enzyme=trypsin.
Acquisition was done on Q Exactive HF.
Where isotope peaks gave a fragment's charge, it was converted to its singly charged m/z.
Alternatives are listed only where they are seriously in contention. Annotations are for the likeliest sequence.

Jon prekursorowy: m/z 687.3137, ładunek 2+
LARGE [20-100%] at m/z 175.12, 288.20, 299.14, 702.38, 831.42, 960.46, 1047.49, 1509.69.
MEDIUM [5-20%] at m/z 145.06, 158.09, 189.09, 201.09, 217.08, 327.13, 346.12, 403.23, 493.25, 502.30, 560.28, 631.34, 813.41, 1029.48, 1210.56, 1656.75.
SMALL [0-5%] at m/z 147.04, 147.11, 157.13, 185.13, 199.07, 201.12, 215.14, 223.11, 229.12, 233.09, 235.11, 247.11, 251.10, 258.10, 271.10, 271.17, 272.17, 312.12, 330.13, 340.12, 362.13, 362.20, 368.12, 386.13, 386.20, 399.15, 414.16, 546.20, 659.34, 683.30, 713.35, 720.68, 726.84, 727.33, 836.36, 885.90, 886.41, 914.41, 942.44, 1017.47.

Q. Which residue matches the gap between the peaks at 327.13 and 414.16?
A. The gap comes to 87.03. The residue that fits is serine (S), residue mass 87.03.

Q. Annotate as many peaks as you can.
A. y1 175.12, y2 288.20, y3 403.23, y4 502.30, y5 631.34, y6 702.38, y7 831.42, y8 960.46, y9 1047.49, y10 1210.56, b2 327.13, b3 414.16, y1-NH3 158.09, y2-NH3 271.17, y3-NH3 386.20, y7-H2O 813.41, y8-H2O 942.44, y9-H2O 1029.48, a2 299.14, int(SE-CO) 189.09, int(SE-H2O) 199.07, int(EA) 201.09, int(EV-CO) 201.12, int(SE) 217.08, int(YS-CO) 223.11, int(EV) 229.12, int(YS-H2O) 233.09, int(YS) 251.10, int(EEA-H2O) 312.12, int(EEA) 330.13, int(SEE) 346.12

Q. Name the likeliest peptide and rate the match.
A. YYSEEAEVDLR [very strong]

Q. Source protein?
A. THO complex subunit 5 (THOC5, Q13769), residues 36 to 46.

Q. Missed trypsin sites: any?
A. It has none.

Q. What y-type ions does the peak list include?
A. y1, y2, y3, y4, y5, y6, y7, y8, y9 and y10.